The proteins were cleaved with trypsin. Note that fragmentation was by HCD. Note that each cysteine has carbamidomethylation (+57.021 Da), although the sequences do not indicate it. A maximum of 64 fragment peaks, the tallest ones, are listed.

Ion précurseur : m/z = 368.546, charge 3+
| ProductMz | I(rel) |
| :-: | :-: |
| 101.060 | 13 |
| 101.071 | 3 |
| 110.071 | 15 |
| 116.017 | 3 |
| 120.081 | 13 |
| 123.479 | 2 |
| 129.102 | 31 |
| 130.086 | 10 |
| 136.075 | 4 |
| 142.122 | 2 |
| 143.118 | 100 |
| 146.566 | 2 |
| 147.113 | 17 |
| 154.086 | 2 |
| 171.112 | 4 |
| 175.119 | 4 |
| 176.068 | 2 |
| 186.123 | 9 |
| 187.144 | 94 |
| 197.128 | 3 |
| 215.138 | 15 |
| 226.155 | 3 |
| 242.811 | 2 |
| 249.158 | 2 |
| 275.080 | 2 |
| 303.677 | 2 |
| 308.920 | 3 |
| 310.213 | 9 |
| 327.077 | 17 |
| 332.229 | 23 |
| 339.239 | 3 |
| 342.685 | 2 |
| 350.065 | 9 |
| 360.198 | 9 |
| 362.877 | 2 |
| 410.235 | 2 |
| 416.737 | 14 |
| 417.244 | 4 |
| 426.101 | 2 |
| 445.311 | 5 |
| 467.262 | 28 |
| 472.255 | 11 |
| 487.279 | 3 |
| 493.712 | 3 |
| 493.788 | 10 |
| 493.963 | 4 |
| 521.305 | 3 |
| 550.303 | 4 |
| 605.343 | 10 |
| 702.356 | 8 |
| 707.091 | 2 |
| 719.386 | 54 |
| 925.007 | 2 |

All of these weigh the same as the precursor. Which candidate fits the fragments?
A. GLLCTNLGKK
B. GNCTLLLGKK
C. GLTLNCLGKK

Choice C (GLTLNCLGKK). Tally of matched b and y ions: 5 for A, 3 for B and 9 for C.

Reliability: almost certain, 99%
Fragment ions:
| m/z | ion |
|---|---|
| 143.118 | a2 |
| 187.144 | internal LT-CO |
| 719.386 | y6 |
| 129.102 | y1-H2O |
| 467.262 | y8(2+) |
| 332.229 | y3 |
| 147.113 | y1 |
| 215.138 | internal LT |
| 416.737 | y7(2+) |
| 130.086 | y1-NH3 |
| 605.343 | y5 |
| 360.198 | y6(2+) |
| 186.123 | internal GK |
| 702.356 | y6-NH3 |
| 445.311 | y4 |
| 171.112 | b2 |
| 197.128 | internal LT-H2O |
| 275.080 | internal NC |